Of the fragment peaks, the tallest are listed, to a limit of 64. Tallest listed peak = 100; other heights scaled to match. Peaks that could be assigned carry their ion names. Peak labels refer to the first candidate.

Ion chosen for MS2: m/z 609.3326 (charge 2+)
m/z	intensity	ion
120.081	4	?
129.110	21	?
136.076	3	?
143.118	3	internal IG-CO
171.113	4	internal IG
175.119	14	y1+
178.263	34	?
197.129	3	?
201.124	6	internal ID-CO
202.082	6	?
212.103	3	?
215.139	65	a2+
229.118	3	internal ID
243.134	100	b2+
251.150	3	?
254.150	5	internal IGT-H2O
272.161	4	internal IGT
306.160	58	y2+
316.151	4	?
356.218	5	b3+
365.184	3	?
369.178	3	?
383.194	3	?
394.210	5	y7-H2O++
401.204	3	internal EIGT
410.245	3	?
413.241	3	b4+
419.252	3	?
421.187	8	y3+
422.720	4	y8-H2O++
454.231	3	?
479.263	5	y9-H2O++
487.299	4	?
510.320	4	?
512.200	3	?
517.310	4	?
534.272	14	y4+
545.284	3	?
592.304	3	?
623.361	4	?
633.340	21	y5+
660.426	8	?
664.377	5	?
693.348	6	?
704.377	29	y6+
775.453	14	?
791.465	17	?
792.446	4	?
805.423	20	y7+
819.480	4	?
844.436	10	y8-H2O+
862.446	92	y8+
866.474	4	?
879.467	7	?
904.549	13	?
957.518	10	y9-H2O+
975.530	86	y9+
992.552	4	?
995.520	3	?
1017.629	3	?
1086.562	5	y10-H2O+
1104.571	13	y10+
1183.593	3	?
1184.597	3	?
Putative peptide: IEIGTAVIDMR - 99%
PTMs: none
Molecular formula: C52H92N14O17S
Error: +1.7 ppm
Matched intensity: 73%
Cleavages seen: 10 of 10
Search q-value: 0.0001
Neutral mass: 1216.651 Da

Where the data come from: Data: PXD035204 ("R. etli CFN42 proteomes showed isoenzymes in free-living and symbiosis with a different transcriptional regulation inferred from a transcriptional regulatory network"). Source species: Rhizobium etli CFN 42. Recorded for this sample: strain: CFN42; material: free-living cells; setting: free-living culture; time: 6 h growth; medium: minimal medium with ammonium chloride and succinate. Digestion protease: trypsin. Setup: LTQ, HCD.